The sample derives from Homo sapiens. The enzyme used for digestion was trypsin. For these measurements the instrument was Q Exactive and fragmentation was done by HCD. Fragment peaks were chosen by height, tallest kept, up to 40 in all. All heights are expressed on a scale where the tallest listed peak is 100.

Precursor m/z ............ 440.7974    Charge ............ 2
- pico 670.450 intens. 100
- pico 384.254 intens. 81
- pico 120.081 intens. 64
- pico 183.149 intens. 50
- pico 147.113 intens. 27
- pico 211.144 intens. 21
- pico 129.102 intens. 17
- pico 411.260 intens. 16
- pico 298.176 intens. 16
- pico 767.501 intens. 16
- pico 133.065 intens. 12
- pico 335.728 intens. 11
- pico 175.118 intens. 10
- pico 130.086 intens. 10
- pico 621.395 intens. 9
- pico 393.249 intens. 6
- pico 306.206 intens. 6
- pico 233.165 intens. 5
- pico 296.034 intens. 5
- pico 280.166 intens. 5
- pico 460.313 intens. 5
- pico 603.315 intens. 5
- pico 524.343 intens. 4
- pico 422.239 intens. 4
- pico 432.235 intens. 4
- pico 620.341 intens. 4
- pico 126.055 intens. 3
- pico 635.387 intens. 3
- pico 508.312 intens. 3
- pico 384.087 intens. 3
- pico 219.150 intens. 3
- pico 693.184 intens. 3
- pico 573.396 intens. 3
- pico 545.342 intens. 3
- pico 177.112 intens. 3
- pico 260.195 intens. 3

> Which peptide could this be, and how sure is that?
LPLPVTIK
Confidence: 90%

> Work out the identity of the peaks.
y(1) 147.113, y(2) 260.195, y(4) 460.313, y(6) 670.450, y(6)++ 335.728, y(7) 767.501, y(7)++ 384.254, b(2) 211.144, b(6) 621.395, y(1)-H2O 129.102, y(1)-NH3 130.086, a(2) 183.149, int(PVT-H2O) 280.166, int(PVT) 298.176, int(LPVT) 411.260, int(PLPVT) 508.312